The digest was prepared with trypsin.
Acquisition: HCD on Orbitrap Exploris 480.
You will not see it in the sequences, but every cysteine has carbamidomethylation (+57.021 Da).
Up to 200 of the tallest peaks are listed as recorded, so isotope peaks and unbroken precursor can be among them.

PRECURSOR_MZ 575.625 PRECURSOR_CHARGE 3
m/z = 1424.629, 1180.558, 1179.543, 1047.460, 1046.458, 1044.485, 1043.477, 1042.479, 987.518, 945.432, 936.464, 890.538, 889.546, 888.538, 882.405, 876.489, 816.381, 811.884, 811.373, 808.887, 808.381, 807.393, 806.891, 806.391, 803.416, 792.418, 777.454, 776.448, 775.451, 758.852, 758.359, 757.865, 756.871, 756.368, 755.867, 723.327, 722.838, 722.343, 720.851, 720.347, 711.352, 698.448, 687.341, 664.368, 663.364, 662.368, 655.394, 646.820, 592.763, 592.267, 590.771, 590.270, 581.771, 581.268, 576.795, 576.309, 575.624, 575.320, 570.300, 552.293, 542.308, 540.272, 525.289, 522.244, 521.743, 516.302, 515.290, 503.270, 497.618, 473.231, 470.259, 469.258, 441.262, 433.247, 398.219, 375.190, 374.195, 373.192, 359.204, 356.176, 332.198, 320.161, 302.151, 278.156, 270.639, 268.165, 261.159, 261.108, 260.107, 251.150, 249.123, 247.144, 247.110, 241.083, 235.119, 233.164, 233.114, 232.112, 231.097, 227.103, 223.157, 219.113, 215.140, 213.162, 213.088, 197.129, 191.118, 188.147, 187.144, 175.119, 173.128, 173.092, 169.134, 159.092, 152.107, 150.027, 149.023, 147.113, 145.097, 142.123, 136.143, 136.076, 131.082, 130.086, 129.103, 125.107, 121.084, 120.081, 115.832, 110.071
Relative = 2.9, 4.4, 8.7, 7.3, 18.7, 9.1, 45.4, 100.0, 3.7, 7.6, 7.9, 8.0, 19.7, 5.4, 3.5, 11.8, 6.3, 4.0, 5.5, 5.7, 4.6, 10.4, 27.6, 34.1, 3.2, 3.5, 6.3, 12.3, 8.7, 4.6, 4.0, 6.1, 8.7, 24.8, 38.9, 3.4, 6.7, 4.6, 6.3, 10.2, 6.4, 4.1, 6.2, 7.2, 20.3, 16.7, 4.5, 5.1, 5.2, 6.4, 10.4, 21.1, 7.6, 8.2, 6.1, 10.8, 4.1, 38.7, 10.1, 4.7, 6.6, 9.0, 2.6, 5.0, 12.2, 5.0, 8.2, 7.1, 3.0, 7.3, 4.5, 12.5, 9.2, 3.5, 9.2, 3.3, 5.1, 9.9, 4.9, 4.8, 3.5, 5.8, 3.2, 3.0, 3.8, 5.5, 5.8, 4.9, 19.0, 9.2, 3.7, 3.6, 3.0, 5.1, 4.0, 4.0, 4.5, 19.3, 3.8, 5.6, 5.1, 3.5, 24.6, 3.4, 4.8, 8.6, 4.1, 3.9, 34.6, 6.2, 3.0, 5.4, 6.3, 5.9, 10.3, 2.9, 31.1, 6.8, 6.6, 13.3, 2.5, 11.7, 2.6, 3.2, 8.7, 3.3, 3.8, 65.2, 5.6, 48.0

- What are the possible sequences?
  LTAFLHPEEFPHMR 99%

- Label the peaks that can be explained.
  110.071 = imm. H; 120.081 = imm. F; 121.084 = imm. F M+1; 145.097 = TA-CO internal; 173.092 = TA internal; 175.119 = y1; 187.144 = a2; 188.147 = a2 M+1; 191.118 = AF-CO internal; 197.129 = b2-H2O; 215.140 = b2; 219.113 = AF internal; 223.157 = LH-CO internal; 227.103 = PE internal; 233.164 = FL-CO internal; 235.119 = HP internal; 251.150 = LH internal; 261.159 = FL internal; 268.165 = b3-H2O; 270.639 = y4²⁺; 302.151 = TAF-H2O internal; 320.161 = TAF internal; 332.198 = AFL internal; 398.219 = FLH internal; 433.247 = b4; 469.258 = AFLH internal; 470.259 = AFLH internal M+1; 521.743 = y8²⁺; 522.244 = y8²⁺ M+1; 540.272 = y4; 575.624 = precursor³⁺; 581.268 = y9-H2O²⁺; 581.771 = y9-H2O²⁺ M+1; 590.270 = y9²⁺; 590.771 = y9²⁺ M+1; 646.820 = y10²⁺; 687.341 = y5; 711.352 = y11-H2O²⁺; 720.347 = y11²⁺; 720.851 = y11²⁺ M+1; 755.867 = y12²⁺; 756.368 = y12²⁺ M+1; 756.871 = y12²⁺ M+2; 806.391 = y13²⁺; 806.891 = y13²⁺ M+1; 807.393 = y13²⁺ M+2; 816.381 = y6; 945.432 = y7; 1042.479 = y8; 1043.477 = y8 M+1; 1044.485 = y8 M+2; 1179.543 = y9